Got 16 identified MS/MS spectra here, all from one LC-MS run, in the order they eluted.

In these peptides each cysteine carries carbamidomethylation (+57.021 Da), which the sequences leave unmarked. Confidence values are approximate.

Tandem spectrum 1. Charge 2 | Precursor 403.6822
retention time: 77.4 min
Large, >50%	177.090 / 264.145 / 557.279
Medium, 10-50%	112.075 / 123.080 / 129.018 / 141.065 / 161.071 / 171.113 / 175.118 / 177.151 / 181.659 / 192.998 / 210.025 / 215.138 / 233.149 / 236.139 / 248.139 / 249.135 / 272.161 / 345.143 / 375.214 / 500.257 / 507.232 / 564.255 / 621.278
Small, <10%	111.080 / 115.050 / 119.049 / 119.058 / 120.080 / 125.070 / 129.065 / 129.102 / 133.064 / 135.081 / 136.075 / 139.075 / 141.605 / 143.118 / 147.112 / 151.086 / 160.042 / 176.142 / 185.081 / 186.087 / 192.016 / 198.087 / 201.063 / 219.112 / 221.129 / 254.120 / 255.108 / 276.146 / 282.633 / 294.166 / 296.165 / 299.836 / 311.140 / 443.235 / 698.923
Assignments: y1 at 175.118 | y4 at 507.232 | y4++ at 254.120 | y5 at 564.255 | y5++ at 282.633 | y6 at 621.278 | y6++ at 311.140 | b2 at 115.050 | b3 at 186.087 | y4-CH4SO at 443.235 | y5-CH4SO at 500.257 | y6-CH4SO at 557.279
Peptide candidates:
- GGAGGGM[Oxidation]QR (prob. 0.90)

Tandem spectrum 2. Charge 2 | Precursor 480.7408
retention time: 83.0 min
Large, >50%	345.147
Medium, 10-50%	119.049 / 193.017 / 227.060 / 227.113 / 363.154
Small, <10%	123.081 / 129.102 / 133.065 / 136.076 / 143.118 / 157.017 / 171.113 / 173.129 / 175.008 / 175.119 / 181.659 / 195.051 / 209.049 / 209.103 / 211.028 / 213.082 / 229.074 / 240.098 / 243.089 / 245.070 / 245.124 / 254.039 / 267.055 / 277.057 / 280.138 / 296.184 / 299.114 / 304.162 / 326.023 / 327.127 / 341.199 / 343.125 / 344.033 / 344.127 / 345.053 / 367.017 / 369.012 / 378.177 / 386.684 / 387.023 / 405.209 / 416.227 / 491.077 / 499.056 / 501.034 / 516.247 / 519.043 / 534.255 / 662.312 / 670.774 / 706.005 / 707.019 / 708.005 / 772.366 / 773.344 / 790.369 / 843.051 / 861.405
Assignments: y1 at 175.119 | y2 at 304.162 | y3 at 405.209 | y4 at 534.255 | y5 at 662.312 | y6 at 790.369 | y7 at 861.405 | b2 at 171.113 | y6-H2O at 772.366 | y6-NH3 at 773.344 | y6-H2O++ at 386.684 | a2 at 143.118
Peptide candidates:
- VAQQETER (prob. 0.90)

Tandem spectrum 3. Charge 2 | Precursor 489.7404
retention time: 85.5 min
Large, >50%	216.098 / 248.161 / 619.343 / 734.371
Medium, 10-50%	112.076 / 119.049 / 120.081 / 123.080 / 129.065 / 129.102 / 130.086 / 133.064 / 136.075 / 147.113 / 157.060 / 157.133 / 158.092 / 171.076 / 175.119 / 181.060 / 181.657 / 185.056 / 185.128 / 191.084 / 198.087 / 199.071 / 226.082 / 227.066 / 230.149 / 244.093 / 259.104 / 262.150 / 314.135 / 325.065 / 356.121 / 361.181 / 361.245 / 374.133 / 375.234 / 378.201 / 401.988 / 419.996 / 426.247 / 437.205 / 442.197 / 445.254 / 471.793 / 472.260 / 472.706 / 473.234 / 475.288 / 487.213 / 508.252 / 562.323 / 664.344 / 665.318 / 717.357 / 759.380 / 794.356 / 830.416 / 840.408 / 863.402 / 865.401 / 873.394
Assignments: y1 at 147.113 | y4 at 378.201 | y7 at 665.318 | y8 at 794.356 | y9 at 865.401 | b2 at 185.128 | y1-H2O at 129.102 | y1-NH3 at 130.086 | a2 at 157.133
Peptide candidates:
- LAEATDSSGK (prob. 0.90)
Looks chimeric with: NEDGSNITK (2+), giving b2 at 244.093 | y2 at 248.161 | y3 at 361.245 | y4 at 475.288 | y5 at 562.323 | y6 at 619.343 | y7 at 734.371

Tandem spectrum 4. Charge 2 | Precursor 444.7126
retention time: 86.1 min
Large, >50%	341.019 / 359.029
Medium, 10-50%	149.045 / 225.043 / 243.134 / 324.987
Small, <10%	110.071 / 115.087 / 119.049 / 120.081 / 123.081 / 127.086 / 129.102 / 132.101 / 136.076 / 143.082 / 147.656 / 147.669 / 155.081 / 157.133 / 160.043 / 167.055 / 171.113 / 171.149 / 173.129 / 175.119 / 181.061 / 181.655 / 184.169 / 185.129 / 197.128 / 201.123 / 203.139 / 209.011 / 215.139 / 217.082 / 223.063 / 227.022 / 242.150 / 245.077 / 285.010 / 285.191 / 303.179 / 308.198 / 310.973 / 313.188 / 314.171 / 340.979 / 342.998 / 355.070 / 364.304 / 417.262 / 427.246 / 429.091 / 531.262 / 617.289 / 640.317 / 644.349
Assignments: y1 at 175.119 | y2 at 303.179 | y4 at 531.262 | y5 at 644.349 | b2 at 245.077 | a2 at 217.082
Peptide candidates:
- DELNNQR (prob. 0.90)

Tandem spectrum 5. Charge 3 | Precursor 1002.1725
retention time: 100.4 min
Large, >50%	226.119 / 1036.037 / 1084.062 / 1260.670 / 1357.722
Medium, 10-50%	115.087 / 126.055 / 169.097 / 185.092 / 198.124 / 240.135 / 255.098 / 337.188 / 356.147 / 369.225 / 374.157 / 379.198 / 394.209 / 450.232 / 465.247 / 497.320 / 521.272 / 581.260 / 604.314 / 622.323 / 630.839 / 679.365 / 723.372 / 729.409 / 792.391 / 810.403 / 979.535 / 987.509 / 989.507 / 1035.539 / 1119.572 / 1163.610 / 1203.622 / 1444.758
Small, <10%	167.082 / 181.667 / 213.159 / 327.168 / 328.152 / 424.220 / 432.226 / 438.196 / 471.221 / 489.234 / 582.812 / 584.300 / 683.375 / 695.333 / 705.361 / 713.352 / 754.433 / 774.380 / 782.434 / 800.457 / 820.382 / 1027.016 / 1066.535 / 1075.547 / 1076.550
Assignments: y3 at 369.225 | y4 at 497.320 | y8 at 979.535 | y10 at 1163.610 | y11 at 1260.670 | y11++ at 630.839 | y12 at 1357.722 | y12++ at 679.365 | y13 at 1444.758 | y20++ at 1035.539 | y21++ at 1084.062 | y22++ at 1119.572 | y24++ at 1203.622 | b3 at 374.157 | y11-NH3++ at 622.323 | y20-NH3++ at 1027.016 | y21-NH3++ at 1075.547 | b2-H2O at 255.098 | b3-H2O at 356.147 | b5-H2O at 581.260 | b8-H2O at 820.382 | int(PS-H2O) at 167.082 | int(PA) at 169.097 | int(PS) at 185.092 | int(PQ-CO) at 198.124 | int(PQ) at 226.119 | int(PAA) at 240.135 | int(TPQ) at 327.168 | int(ETP) at 328.152 | int(PAAP) at 337.188 | int(PPPS) at 379.198 | int(PQPA) at 394.209 | int(TPQP) at 424.220 | int(PPPSA) at 450.232 | int(PQPAA) at 465.247 | int(PPPSAA) at 521.272 | y20++ iso1 at 1036.037
Peptide candidates:
- [Acetyl]-TETPQPAAPPPSAATTSPPPSPQQEKPPR (prob. 0.90)

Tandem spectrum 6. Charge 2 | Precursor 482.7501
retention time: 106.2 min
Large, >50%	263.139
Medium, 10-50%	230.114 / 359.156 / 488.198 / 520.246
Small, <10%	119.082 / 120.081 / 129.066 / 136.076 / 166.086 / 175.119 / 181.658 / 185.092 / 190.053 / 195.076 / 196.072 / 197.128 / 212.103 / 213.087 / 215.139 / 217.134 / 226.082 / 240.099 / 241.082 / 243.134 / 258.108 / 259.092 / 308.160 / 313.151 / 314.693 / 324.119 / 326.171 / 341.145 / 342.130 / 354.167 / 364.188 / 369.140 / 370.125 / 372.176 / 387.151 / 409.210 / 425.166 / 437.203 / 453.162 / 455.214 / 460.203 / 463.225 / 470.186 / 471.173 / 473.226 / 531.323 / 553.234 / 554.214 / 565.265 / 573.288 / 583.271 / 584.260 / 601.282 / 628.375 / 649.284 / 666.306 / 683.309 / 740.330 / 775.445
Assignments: y1 at 175.119 | y5 at 531.323 | y6 at 628.375 | y6++ at 314.693 | y7 at 775.445 | b1 at 190.053 | immonium F at 120.081
Peptide candidates:
- [Acetyl]-M[Oxidation]FPGSVIR (prob. 0.90)

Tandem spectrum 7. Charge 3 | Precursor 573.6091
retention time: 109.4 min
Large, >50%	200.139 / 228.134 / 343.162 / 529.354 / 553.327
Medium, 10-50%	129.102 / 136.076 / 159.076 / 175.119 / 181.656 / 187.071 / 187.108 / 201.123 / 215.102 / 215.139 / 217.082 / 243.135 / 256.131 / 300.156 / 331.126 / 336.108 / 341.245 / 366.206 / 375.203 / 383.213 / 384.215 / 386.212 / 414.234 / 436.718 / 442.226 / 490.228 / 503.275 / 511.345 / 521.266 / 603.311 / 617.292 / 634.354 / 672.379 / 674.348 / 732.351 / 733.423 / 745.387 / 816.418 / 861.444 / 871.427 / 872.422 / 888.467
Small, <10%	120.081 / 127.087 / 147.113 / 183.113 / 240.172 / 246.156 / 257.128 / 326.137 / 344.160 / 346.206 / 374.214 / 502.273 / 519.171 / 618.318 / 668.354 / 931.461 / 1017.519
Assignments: y1 at 175.119 | y3 at 375.203 | y4 at 490.228 | y5 at 603.311 | y6 at 674.348 | y7 at 745.387 | y8 at 816.418
Peptide candidates:
- QAVTAAGSGCAAAIDAER (prob. 0.90)

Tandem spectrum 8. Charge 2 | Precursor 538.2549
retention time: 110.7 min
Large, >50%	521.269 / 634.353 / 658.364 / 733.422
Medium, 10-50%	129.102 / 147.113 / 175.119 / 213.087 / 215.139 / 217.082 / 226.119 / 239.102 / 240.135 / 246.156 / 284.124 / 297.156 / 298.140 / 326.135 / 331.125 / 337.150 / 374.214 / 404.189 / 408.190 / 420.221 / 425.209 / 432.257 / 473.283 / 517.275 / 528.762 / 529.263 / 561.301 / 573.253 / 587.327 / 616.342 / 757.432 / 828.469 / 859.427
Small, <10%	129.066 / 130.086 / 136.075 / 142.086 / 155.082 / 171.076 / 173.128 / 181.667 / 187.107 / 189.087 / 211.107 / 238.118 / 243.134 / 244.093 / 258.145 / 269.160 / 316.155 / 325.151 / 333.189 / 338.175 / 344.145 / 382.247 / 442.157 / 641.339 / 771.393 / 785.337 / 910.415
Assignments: y1 at 175.119 | y4 at 404.189 | y5 at 517.275 | y6 at 616.342 | y9 at 859.427 | b2 at 217.082 | b4 at 331.125 | b5-H2O at 442.157 | a2 at 189.087
Peptide candidates:
- TDGGEVIGGDR (prob. 0.90)
Looks chimeric with: IESENPDAVANVQAR (3+), giving b2 at 243.134 | y2 at 246.156 | y3 at 374.214 | y4 at 473.283 | b5 at 573.253 | y5 at 587.327 | y6 at 658.364 | y7 at 757.432 | b7 at 785.337 | y8 at 828.469

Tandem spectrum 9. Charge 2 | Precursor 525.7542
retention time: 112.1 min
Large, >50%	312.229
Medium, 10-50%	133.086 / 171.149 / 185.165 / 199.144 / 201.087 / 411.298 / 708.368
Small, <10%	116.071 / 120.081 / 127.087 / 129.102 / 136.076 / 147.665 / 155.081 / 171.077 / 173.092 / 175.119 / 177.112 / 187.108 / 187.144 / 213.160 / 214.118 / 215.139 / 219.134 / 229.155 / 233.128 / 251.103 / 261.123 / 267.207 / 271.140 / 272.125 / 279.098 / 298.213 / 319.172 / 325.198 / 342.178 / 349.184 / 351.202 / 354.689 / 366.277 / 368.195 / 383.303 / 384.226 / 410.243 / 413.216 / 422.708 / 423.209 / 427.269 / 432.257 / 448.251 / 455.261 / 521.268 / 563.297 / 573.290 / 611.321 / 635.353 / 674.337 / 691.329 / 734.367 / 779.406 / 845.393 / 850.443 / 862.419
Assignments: y1 at 175.119 | y3 at 319.172 | y4 at 432.257 | y5 at 563.297 | y7 at 734.367 | y8 at 862.419 | y8-NH3 at 845.393 | y8-H2O++ at 422.708 | b2-H2O at 171.077 | y8-H2O++ iso1 at 423.209
Peptide candidates:
- STQGNMISGR (prob. 0.90)
Looks chimeric with: AEAAPYVSSR (2+), giving b2 at 201.087 | b3 at 272.125 | y3 at 349.184 | y4 at 448.251 | y6 at 708.368 | y7 at 779.406 | y8 at 850.443

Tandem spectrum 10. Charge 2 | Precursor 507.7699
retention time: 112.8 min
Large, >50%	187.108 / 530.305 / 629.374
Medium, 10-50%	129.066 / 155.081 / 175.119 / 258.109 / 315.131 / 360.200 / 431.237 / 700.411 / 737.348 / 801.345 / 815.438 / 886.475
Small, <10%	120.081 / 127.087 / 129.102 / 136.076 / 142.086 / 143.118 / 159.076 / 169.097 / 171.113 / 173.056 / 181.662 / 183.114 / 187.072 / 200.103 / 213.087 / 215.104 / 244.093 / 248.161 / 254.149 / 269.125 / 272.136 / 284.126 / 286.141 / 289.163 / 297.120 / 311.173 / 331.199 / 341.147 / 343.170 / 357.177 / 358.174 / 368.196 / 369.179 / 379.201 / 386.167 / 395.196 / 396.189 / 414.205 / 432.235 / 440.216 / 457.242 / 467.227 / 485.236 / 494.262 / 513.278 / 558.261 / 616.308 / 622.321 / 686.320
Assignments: y1 at 175.119 | y2 at 289.163 | y3 at 360.200 | y4 at 431.237 | y5 at 530.305 | y6 at 629.374 | y7 at 700.411 | y8 at 815.438 | y9 at 886.475 | b2 at 129.066 | b3 at 200.103 | b4 at 315.131 | b5 at 386.167 | b6 at 485.236 | y2-NH3 at 272.136 | y3-NH3 at 343.170 | y4-NH3 at 414.205 | y5-NH3 at 513.278 | b4-H2O at 297.120 | b6-H2O at 467.227 | a5 at 358.174 | a6 at 457.242 | int(AV-CO) at 143.118 | int(AD-CO) at 159.076 | int(AV) at 171.113 | int(AD) at 187.072 | int(AAD) at 258.109 | int(DAV) at 286.141 | int(ADAV) at 357.177
Peptide candidates:
- GAADAVVAANR (prob. 0.99)

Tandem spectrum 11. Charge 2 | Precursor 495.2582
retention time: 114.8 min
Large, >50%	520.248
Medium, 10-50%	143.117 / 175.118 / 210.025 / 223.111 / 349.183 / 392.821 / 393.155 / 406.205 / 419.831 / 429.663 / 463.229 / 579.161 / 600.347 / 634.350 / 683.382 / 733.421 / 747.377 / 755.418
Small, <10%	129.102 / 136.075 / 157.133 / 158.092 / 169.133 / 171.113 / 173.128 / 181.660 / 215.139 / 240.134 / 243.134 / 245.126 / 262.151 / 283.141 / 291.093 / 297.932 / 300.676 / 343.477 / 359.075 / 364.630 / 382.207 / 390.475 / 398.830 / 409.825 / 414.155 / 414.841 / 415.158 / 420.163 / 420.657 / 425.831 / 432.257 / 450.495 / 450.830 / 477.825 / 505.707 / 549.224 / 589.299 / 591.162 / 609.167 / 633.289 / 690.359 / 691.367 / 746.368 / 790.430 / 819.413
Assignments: y1 at 175.118 | y4 at 432.257 | y6 at 600.347 | y6++ at 300.676 | y7 at 747.377 | b2 at 243.134 | y1-NH3 at 158.092 | y7-CH4SO at 683.382 | a2 at 215.139
Peptide candidates:
- IEM[Oxidation]PASVAR (prob. 0.95)

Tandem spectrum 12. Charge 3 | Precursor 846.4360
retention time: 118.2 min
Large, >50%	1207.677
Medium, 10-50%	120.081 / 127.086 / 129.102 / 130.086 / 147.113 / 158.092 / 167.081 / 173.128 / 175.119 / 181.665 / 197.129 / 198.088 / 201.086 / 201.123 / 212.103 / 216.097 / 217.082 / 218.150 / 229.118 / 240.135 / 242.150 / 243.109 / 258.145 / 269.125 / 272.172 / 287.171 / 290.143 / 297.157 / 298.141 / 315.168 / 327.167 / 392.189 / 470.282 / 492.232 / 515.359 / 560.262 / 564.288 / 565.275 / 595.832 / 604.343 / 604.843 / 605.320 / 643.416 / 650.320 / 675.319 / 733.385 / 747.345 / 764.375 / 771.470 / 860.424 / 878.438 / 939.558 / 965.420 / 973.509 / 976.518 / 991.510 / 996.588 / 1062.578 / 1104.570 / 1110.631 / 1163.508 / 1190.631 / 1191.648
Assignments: y1 at 147.113 | y2 at 218.150 | y5 at 515.359 | y6 at 643.416 | y7 at 771.470 | y9 at 939.558 | y9++ at 470.282 | y10 at 996.588 | y11 at 1110.631 | y12 at 1207.677 | y12++ at 604.343 | b3 at 216.097 | b4 at 315.168 | y1-H2O at 129.102 | y1-NH3 at 130.086 | y2-NH3 at 201.123 | y12-NH3 at 1190.631 | y12-NH3++ at 595.832 | b3-H2O at 198.088 | b4-H2O at 297.157 | a4 at 287.171 | int(SAV-H2O) at 240.135 | int(SAV) at 258.145 | int(PNG) at 269.125 | int(PNGPAQ) at 565.275 | y12++ iso1 at 604.843
Peptide candidates:
- GSAVNQDGASSGVTVPNGPAQQALLAK (prob. 0.90)

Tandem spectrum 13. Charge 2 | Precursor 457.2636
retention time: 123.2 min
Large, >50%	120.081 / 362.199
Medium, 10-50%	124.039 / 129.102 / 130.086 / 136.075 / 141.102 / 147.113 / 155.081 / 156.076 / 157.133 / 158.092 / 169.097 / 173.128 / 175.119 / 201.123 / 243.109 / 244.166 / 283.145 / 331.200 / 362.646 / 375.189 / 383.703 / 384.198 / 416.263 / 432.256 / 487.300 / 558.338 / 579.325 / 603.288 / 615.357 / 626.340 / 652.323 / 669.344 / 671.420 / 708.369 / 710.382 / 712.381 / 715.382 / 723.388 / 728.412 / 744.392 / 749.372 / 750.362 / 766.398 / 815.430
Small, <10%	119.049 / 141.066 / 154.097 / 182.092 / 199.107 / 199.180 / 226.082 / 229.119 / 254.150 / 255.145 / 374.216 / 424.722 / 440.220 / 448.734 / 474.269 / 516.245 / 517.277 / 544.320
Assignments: y1 at 175.119 | y3 at 416.263 | y4 at 487.300 | y5 at 558.338 | y6 at 671.420 | b2 at 243.109 | y1-NH3 at 158.092 | b2-NH3 at 226.082
Peptide candidates:
- NQIAALQR (prob. 0.90)

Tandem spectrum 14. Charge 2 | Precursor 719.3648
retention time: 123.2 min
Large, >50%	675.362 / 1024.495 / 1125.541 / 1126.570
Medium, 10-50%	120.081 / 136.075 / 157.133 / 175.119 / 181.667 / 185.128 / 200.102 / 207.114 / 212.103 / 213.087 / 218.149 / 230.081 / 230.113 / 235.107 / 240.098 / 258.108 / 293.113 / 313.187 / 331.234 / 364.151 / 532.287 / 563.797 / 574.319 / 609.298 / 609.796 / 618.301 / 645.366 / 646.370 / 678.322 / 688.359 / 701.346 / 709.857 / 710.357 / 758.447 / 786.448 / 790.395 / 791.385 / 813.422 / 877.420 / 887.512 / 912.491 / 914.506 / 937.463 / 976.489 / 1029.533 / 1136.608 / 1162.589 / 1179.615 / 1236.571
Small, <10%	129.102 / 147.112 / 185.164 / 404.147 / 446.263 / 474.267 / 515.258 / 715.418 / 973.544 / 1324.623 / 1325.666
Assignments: y1 at 147.112 | y2 at 218.149 | y3 at 331.234 | y4 at 446.263 | y6 at 574.319 | y7 at 675.362 | y8 at 790.395 | y9 at 937.463 | y10 at 1024.495 | y11 at 1125.541 | y13 at 1324.623 | b2 at 185.128 | b3 at 313.187 | y1-H2O at 129.102 | y12-NH3 at 1236.571 | y12-H2O++ at 618.301 | a2 at 157.133 | precursor-H2O++ at 710.357 | int(AQ) at 200.102 | int(SF-CO) at 207.114 | int(QT-H2O) at 212.103 | int(QT) at 230.113 | int(SF) at 235.107 | int(FDT) at 364.151 | immonium F at 120.081
Peptide candidates:
- IAQTSFDTGADLAK (prob. 0.99)

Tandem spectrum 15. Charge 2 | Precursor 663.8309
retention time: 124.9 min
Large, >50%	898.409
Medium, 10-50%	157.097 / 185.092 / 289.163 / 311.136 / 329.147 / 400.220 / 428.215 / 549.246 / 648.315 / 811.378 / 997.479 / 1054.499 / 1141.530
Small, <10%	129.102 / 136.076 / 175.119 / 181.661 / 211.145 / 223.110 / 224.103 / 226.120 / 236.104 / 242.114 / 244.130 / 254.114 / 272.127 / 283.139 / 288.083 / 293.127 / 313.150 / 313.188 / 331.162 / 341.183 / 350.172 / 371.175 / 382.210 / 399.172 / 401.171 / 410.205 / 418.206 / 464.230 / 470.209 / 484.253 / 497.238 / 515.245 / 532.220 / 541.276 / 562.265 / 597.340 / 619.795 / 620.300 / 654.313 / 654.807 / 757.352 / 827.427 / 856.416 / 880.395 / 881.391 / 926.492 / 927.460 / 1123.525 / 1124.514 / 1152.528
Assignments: y1 at 175.119 | y4 at 484.253 | y5 at 597.340 | y7 at 827.427 | y8 at 926.492 | b3 at 288.083 | b4 at 401.171 | b11 at 1152.528
Peptide candidates:
- GDDLVTEIPPDR (prob. 0.90)
Looks chimeric with: SPSGVSYVMENR (2+), giving b2 at 185.092 | b3 at 272.127 | y2 at 289.163 | b4 at 329.147 | y3 at 418.206 | b5 at 428.215 | b6 at 515.245 | y4 at 549.246 | y5 at 648.315 | y6 at 811.378 | y7 at 898.409 | y8 at 997.479 | y9 at 1054.499 | y10 at 1141.530

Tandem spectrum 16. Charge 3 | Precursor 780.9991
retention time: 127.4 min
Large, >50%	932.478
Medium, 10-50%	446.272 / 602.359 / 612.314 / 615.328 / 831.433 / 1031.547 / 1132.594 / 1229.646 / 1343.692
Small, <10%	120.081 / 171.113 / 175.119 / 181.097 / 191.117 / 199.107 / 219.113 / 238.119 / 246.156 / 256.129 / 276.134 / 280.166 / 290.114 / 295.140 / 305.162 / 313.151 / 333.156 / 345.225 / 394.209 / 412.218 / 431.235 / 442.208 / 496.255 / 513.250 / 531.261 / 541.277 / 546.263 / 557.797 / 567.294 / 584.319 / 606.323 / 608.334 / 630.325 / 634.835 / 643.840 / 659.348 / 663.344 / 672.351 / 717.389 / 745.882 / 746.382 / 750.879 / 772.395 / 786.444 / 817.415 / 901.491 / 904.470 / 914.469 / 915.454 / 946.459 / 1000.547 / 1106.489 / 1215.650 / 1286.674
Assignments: y1 at 175.119 | y3 at 431.235 | y4 at 546.263 | y5 at 659.348 | y6 at 746.382 | y7 at 817.415 | y8 at 946.459 | y9 at 1106.489 | immonium F at 120.081
Peptide candidates:
- GFDNWEGDAATACEASLDQQR (prob. 0.90)
Looks chimeric with: AFGGPTVTNDGVTVAR (2+), giving b2 at 219.113 | y2 at 246.156 | b3 at 276.134 | b4 at 333.156 | y3 at 345.225 | y4 at 446.272 | y6 at 602.359 | b7 at 630.325 | y7 at 717.389 | y8 at 831.433 | y9 at 932.478 | y10 at 1031.547 | y11 at 1132.594 | y12 at 1229.646 | y13 at 1286.674 | y14 at 1343.692

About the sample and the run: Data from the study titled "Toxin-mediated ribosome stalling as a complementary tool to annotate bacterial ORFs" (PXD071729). Sample from Mycobacterium tuberculosis H37Rv. Enzymatic digestion was performed using trypsin. Measured on Orbitrap Eclipse.